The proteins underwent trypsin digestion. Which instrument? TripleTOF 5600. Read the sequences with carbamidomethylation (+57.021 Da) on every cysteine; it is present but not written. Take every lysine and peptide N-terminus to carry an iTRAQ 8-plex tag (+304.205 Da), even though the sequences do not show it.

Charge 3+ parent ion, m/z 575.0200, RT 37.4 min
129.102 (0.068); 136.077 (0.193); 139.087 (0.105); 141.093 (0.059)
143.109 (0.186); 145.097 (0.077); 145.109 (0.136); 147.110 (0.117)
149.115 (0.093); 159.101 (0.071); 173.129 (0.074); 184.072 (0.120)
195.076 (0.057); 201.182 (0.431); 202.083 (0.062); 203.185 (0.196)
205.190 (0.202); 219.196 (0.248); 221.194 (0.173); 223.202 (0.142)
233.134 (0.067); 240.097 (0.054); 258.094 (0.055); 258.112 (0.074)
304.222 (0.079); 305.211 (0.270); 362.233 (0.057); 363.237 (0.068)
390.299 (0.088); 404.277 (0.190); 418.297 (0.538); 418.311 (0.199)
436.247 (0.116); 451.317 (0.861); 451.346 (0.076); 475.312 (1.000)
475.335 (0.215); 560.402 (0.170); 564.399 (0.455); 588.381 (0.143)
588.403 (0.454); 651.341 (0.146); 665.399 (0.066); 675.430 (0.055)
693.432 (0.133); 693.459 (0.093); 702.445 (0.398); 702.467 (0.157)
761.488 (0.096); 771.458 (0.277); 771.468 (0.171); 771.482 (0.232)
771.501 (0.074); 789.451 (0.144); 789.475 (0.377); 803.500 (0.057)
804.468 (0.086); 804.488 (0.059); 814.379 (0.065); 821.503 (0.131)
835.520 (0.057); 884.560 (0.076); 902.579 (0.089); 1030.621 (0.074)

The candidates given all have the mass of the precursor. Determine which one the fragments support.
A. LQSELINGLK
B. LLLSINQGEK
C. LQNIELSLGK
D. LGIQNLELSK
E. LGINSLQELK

Choice E (LGINSLQELK).

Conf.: 99%
Fragment assignments:
internal-NS-H2O: 184.072
internal-NS: 202.083
cleaved tag: 305.211
a1: 390.299
b1: 418.297
y1: 451.317
b2: 475.312
a3: 560.402
y2: 564.399
b3: 588.403
y3-H2O: 675.430
b4: 702.445
b5-H2O: 771.468
b5: 789.475
y4-H2O: 803.500
y4-NH3: 804.468
y4: 821.503
b6-H2O: 884.560
b7: 1030.621